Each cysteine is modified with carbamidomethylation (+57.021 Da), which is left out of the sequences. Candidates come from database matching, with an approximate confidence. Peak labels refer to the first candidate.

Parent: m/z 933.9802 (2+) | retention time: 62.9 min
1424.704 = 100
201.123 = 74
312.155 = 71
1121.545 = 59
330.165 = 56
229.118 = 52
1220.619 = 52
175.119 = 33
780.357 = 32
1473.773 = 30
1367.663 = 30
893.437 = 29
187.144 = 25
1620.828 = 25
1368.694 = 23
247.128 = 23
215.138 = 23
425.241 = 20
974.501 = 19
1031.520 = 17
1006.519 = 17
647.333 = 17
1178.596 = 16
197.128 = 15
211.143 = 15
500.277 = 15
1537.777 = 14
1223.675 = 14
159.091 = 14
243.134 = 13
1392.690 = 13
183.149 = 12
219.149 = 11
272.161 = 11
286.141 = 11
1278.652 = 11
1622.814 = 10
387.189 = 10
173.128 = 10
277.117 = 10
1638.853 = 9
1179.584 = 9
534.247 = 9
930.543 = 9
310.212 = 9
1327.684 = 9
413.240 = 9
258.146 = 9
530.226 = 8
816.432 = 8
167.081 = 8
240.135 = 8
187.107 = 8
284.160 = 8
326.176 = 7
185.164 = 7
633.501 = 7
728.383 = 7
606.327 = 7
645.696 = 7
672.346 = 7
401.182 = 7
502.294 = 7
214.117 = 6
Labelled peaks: 247.128 y2, 780.357 y6, 893.437 y7, 1006.519 y8, 1121.545 y9, 1220.619 y10, 1367.663 y11, 1424.704 y12, 1537.777 y13, 1638.853 y14, 229.118 b2, 330.165 b3, 500.277 b5, 647.333 b6, 974.501 b9, 1473.773 b13, 1620.828 b14, 312.155 b3-H2O, 425.241 b4-H2O, 728.383 b13-H2O^2, 201.123 a2, 187.144 int(IT-CO), 197.128 int(IT-H2O), 215.138 int(IT), 272.161 int(TLG)
First choice: DITLGFVDLLRDDFVE (confidence 99%)
Calculated mass: 1865.9411 Da
Intensity explained: 66%
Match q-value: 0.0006
Specificity: one end was not made by the enzyme

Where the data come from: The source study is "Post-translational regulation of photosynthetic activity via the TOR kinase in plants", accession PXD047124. Derived from Nicotiana benthamiana. The sample: material: leaf; treatment: biotin labelling; time: 2 h; extract: streptavidin enrichment of biotinylated proteins. Digested with trypsin. Instrument: Q Exactive (fragmentation by HCD).